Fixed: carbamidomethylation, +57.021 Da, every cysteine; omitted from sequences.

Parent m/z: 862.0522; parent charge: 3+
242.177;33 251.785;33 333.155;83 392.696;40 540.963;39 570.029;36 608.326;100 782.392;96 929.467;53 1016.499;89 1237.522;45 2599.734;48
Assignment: QGFAPDGIHDSEEGQSFSSPAHGAR - tentative
Precursor neutral mass: 2583.135 Da
Peak annotations:
242.177;33(n/a) 251.785;33(n/a) 333.155;83(b3+) 392.696;40(n/a) 540.963;39(n/a) 570.029;36(n/a) 608.326;100(y6+) 782.392;96(y8+) 929.467;53(y9+) 1016.499;89(y10+) 1237.522;45(b12-NH3+) 2599.734;48(n/a)

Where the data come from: The origin of the sample is Nitrososphaera viennensis EN76. The sample: strain: EN76; material: cells; treatment: copper limitation (TETA chelator); time: 13 days; extract: TRIzol protein extract. Proteins were subjected to digestion with trypsin. Data were collected on Q Exactive Plus. Fragment m/z values are singly charged equivalents where a charge could be assigned, and as recorded otherwise.